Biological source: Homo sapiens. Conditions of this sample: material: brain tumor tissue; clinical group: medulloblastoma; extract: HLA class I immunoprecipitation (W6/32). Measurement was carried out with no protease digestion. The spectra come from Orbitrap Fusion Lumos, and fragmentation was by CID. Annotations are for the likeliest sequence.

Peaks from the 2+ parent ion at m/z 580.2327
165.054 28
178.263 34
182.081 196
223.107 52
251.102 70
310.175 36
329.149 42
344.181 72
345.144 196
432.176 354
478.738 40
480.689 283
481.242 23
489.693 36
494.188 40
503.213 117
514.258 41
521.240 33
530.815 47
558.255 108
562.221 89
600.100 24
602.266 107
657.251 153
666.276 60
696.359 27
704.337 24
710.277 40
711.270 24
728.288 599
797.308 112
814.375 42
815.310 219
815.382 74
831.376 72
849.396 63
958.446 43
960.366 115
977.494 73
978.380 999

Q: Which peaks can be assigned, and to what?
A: 182.08 [y1]; 345.14 [y2]; 432.18 [y3]; 503.21 [y4]; 666.28 [y5]; 494.19 [b4]; 657.25 [b5]; 728.29 [b6]; 978.38 [b8]; 710.28 [b6-18]; 797.31 [b7-18]; 960.37 [b8-18]; 223.11 [SY-28 internal]; 251.10 [SY internal]

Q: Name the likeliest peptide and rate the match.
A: QSDYYASYY
Reliability: 99%
Another precursor seems to contribute: LTEEETQFY, charge 2, m/z 580.26; its peaks: 329.15 [y2]; 344.18 [b3]; 558.26 [y4]; 602.27 [b5]; 831.38 [b7]